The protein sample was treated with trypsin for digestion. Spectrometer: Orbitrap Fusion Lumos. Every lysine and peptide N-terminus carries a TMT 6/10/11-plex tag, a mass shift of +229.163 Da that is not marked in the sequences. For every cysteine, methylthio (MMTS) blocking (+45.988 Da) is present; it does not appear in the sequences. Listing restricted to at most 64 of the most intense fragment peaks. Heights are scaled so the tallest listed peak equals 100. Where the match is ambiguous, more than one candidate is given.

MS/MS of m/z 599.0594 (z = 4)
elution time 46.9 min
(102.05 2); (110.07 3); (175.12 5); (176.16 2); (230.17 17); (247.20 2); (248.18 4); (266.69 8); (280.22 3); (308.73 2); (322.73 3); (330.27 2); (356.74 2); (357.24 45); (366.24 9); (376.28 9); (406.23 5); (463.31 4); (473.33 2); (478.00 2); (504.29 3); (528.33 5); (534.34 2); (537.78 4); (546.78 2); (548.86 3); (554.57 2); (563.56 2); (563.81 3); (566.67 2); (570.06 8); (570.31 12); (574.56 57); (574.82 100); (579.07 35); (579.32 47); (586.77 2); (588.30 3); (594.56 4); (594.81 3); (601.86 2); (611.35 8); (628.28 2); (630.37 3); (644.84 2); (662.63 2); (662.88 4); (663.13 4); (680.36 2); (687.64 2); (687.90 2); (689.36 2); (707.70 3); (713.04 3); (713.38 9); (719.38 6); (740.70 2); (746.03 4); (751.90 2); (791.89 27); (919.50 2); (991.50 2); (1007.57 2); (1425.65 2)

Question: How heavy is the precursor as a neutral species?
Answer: By the relation M = (m/z − 1.00728) × 4, M is 2392.208 Da.

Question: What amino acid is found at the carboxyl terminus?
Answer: Residue: arginine (R).

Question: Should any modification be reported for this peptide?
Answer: Yes; phosphorylation on S3.

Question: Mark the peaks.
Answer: y(1) (175.12), y(2)++ (266.69), y(7) (1007.57), y(7)++ (504.29), y(9)++ (611.35), y(12)++ (791.89), b(2)++ (322.73), b(3)++ (406.23), b(6)++ (586.77), y(6)-NH3 (919.50), b(3)-H3PO4++ (357.24), b(6)-H3PO4++ (537.78), b(7)-H3PO4++ (588.30), b(7)-H2O++ (628.28), b(8)-H3PO4++ (644.84), b(9)-H3PO4++ (680.36), parent-H3PO4++++ (574.56), parent-H2O++++ (594.56), parent-NH3++++ (594.81), imm E (102.05), tag ion (230.17), parent-H3PO4++++ 13C (574.82)

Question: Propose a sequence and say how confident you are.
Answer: KGS[Phospho]PCDTLASSTEKR
Estimated probability: 99%
Alternative assignments: none

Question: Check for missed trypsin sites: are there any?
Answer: 2, after K1 and K14.

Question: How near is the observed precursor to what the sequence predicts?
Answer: Taking 599.0598 as the calculated m/z, the error equals -0.6 ppm.

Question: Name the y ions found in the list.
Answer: y1, y2, y7, y9 and y12.

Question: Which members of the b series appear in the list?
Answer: b2, b3 and b6.